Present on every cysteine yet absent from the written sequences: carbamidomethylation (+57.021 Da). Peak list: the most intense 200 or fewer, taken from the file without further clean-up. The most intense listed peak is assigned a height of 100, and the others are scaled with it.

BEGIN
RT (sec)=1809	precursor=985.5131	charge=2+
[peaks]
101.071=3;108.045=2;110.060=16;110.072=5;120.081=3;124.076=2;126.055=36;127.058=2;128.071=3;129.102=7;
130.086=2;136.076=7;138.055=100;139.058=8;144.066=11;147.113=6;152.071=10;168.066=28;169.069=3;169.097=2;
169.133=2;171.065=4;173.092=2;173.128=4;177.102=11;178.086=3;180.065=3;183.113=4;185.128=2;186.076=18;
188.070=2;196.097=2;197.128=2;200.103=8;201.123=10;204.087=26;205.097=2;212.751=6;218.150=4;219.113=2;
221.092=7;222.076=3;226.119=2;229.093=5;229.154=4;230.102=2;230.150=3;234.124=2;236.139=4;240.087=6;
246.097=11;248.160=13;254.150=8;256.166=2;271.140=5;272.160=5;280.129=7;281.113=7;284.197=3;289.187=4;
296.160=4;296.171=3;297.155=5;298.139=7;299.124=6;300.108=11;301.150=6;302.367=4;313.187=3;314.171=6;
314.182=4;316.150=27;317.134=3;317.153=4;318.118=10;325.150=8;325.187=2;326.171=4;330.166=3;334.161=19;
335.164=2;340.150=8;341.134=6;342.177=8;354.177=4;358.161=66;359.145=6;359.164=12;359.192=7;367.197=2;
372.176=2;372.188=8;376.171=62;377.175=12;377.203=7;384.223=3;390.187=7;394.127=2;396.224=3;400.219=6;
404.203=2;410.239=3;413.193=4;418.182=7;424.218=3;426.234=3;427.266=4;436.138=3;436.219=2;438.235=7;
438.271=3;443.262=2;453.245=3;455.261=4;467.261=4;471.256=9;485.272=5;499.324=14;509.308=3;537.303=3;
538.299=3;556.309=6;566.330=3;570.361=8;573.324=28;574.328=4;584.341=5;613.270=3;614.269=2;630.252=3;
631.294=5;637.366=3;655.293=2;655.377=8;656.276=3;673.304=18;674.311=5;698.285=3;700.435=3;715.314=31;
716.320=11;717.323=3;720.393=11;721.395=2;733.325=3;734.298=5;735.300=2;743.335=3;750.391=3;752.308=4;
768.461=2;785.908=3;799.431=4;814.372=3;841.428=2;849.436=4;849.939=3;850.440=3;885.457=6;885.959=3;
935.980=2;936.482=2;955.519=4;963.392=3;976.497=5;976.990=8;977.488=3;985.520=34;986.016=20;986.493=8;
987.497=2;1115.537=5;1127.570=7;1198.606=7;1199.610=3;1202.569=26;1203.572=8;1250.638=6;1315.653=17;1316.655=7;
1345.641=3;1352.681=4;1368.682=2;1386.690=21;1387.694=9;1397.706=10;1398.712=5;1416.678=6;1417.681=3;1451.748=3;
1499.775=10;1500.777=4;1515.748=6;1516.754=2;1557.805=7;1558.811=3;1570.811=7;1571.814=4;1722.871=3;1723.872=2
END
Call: VTAQALAISEHEFPVETK (prob. 0.99)
Formula: C88H140N22O29
Backbone bonds with an ion: 15 of 17
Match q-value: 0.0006
Precursor neutral mass: 1969.012 Da
Annotated peaks: 147.113: y1 +K | 248.160: y2 +T | 377.203: y3 +E | 573.324: y5 +PV | 720.393: y6 +F | 849.436: y7 +E | 1115.537: y9 +EH | 1202.569: y10 +S | 1315.653: y11 +I | 1386.690: y12 +A | 1499.775: y13 +L | 750.391: y13 2+ | 1570.811: y14 +A | 785.908: y14 2+ | 885.457: y16 2+ +AQ | 935.980: y17 2+ +T | 201.123: b2 +VT | 272.160: b3 +A | 400.219: b4 +Q | 471.256: b5 +A | 584.341: b6 +L | 655.377: b7 +A | 768.461: b8 +I | 1250.638: b12 | 1397.706: b13 +F | 1722.871: b16 +PVE | 129.102: y1-H2O | 130.086: y1-NH3 | 230.150: y2-H2O | 359.192: y3-H2O | 1368.682: y12-H2O | 841.428: y15-NH3 2+ | 183.113: b2-H2O | 254.150: b3-H2O | 453.245: b5-H2O | 566.330: b6-H2O | 637.366: b7-H2O | 173.128: a2 | 443.262: a5 | 985.520: precursor 2+ | 256.166: int ALA | 271.140: int AQA | 301.150: int TAQ | 313.187: int QAL | 326.171: int PVE | 330.166: int ISE | 372.188: int TAQA | 384.223: int AQAL | 101.071: immonium Q | 110.072: immonium H | 120.081: immonium F | 574.328: y5 iso1 | 721.395: y6 iso1 | 850.440: y7 iso1 | 885.959: y16 2+ iso1 | 936.482: y17 2+ iso1 | 986.016: precursor 2+ iso1 | 1203.572: y10 iso1 | 1316.655: y11 iso1 | 1387.694: y12 iso1 | 1398.712: b13 iso1 | 1500.777: y13 iso1 | 1571.814: y14 iso1 | 1723.872: b16 iso1

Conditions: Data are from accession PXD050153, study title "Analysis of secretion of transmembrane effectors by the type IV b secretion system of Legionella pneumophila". Species of origin: Legionella pneumophila. Digestion was done with trypsin. Acquisition details: instrument Q Exactive, fragmentation HCD.